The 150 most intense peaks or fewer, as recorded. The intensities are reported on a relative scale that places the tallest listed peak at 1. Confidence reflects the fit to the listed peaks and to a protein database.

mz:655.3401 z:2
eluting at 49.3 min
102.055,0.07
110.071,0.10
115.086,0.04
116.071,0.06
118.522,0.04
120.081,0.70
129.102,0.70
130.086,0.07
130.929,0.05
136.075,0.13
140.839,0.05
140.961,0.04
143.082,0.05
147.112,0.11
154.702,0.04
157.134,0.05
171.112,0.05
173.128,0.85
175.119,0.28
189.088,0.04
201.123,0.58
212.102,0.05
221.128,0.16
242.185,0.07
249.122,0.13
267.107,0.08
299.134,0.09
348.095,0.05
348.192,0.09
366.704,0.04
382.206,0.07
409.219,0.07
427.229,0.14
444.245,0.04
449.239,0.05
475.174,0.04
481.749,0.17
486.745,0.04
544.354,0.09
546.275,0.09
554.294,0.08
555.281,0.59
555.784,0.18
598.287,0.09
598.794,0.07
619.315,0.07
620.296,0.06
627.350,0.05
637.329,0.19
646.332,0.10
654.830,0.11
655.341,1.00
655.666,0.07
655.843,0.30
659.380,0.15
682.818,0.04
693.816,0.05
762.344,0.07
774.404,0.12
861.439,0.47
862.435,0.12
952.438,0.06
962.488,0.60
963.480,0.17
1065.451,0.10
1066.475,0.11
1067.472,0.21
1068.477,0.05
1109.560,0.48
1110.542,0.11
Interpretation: SLFTSDDQLKR
Probability correct: 0.99
Other contenders: nothing close
Modified residues: none | Elemental formula: C56H92N16O20 | Monoisotopic mass: 1308.6674 Da | Intensity explained: 64% | Bonds covered: 7 of 10
Identified fragments: 120.081 = immonium F | 173.128 = a2 | 175.119 = y1 | 189.088 = internal TS | 201.123 = b2 | 221.128 = internal FT-CO | 242.185 = internal LK | 249.122 = internal FT | 348.192 = b3 | 449.239 = b4 | 481.749 = y8 2+ | 544.354 = y4 | 546.275 = y9-H2O 2+ | 555.281 = y9 2+ | 555.784 = y9 2+ M+1 | 646.332 = parent-H2O 2+ | 655.341 = parent 2+ | 655.843 = parent 2+ M+1 | 659.380 = y5 | 774.404 = y6 | 861.439 = y7 | 862.435 = y7 M+1 | 962.488 = y8 | 1109.560 = y9

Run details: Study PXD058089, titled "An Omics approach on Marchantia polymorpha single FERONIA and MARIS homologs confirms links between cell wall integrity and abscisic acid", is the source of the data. The biological material was derived from Marchantia polymorpha. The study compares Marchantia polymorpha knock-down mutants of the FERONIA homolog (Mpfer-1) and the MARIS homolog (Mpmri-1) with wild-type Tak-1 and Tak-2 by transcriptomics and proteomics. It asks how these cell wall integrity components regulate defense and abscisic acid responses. Sample details: run type: fraction series; material: thallus with rhizoids; pooled conditions: Tak-1, Tak-2, Mpfer-1, Mpmri-1; extract: strong cation exchange fractionation; fraction: SCX fraction 8. Peptides were generated by digestion with trypsin. Spectra were recorded on Q Exactive Plus using HCD fragmentation.